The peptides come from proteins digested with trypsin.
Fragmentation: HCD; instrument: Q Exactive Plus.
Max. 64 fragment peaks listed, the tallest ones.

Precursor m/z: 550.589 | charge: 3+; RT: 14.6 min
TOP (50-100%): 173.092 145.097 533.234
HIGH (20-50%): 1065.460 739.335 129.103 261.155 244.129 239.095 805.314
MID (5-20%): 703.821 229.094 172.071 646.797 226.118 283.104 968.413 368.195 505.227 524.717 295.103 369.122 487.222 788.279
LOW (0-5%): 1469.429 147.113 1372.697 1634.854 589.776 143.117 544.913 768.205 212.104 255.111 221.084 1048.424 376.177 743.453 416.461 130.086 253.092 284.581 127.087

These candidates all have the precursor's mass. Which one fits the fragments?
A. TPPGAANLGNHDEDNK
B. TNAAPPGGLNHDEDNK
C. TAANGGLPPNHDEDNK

C = TAANGGLPPNHDEDNK.

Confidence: 99%
Labelled peaks: 129.103 [y1-H2O]; 130.086 [y1-NH3]; 145.097 [a2]; 147.113 [y1]; 172.071 [internal NG]; 173.092 [b2]; 212.104 [internal PN]; 226.118 [b3-H2O]; 229.094 [internal NGG]; 244.129 [b3]; 253.092 [internal HD]; 261.155 [y2]; 505.227 [y4]; 524.717 [y9-NH3(2+)]; 533.234 [y9(2+)]; 544.913 [precursor-NH3(3+)]; 589.776 [y10(2+)]; 646.797 [y12(2+)]; 703.821 [y13(2+)]; 739.335 [y14(2+)]; 968.413 [y8]; 1048.424 [y9-NH3]; 1065.460 [y9]